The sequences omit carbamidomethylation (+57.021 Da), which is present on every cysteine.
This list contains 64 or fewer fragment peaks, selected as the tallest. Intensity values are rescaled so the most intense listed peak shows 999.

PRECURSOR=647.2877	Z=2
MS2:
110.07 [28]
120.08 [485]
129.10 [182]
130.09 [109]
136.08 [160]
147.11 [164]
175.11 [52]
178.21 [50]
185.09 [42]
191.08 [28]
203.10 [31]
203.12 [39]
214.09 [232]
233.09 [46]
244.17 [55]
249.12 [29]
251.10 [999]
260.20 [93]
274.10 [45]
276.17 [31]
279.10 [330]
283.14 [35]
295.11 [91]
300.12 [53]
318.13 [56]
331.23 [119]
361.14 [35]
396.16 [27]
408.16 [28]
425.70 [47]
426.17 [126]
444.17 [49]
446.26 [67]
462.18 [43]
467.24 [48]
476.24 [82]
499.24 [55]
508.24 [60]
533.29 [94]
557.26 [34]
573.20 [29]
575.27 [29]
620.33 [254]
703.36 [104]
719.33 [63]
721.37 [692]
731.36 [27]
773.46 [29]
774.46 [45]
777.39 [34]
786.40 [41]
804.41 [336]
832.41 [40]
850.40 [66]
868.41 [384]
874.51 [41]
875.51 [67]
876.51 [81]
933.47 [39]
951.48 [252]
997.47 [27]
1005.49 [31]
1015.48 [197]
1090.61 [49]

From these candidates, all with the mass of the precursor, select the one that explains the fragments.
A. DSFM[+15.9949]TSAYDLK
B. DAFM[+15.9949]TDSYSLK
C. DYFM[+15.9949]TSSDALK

The peptide is DYFM[+15.9949]TSSDALK (C). Count of matched b and y ions: 2 for A, 2 for B and 13 for C.

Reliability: very high
Assigned peaks: 120.08 [imm(F)] | 129.10 [y1-H2O] | 130.09 [y1-NH3] | 136.08 [imm(Y)] | 147.11 [y1] | 251.10 [a2] | 260.20 [y2] | 274.10 [int SDA] | 279.10 [b2] | 295.11 [int FM[+15.9949]] | 331.23 [y3] | 361.14 [int SSDA] | 396.16 [int FM[+15.9949]T] | 408.16 [b3-H2O] | 425.70 [y8-H2O 2+] | 426.17 [b3] | 446.26 [y4] | 476.24 [y9-CH4SO 2+] | 499.24 [y9-H2O 2+] | 508.24 [y9 2+] | 533.29 [y5] | 573.20 [b4] | 620.33 [y6] | 703.36 [y7-H2O] | 721.37 [y7] | 804.41 [y8-CH4SO] | 850.40 [y8-H2O] | 868.41 [y8] | 951.48 [y9-CH4SO] | 997.47 [y9-H2O] | 1015.48 [y9]